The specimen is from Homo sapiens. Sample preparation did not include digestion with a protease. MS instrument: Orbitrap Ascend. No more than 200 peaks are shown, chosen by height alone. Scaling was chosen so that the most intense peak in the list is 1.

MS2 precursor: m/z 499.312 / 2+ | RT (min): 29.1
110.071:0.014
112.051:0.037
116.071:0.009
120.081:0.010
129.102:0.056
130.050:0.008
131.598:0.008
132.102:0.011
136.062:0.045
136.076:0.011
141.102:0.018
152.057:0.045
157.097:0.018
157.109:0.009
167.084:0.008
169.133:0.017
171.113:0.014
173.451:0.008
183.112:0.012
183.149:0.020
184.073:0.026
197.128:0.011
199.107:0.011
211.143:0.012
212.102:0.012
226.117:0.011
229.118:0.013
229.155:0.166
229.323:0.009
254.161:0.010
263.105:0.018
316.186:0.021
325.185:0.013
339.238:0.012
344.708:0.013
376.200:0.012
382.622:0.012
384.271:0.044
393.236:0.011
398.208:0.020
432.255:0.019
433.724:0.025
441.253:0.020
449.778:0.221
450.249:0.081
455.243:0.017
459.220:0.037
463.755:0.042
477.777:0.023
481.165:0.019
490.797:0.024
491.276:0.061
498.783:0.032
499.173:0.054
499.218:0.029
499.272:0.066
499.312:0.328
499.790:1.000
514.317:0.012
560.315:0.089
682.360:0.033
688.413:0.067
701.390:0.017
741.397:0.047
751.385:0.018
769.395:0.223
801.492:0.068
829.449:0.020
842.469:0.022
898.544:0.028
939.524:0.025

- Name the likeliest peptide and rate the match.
  VPLKQGRSL, confident, 99%

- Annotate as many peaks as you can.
  132.102 = y1 | 169.133 = a2 | 197.128 = b2 | 211.143 = b4-17(2+) | 339.238 = int(PLK) | 344.708 = y6(2+) | 432.255 = y4 | 449.778 = y8(2+) | 490.797 = parent-17(2+) | 499.312 = parent(2+) | 560.315 = y5 | 688.413 = y6 | 801.492 = y7 | 898.544 = y8

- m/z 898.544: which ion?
  Identity of m/z 898.544: y8 - the last 8 residues (PLKQGRSL), charge 1+.

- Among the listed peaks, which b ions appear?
  b2.

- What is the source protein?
  Cytochrome b5 reductase 4 (CYB5R4, Q7L1T6), residues 26 to 34.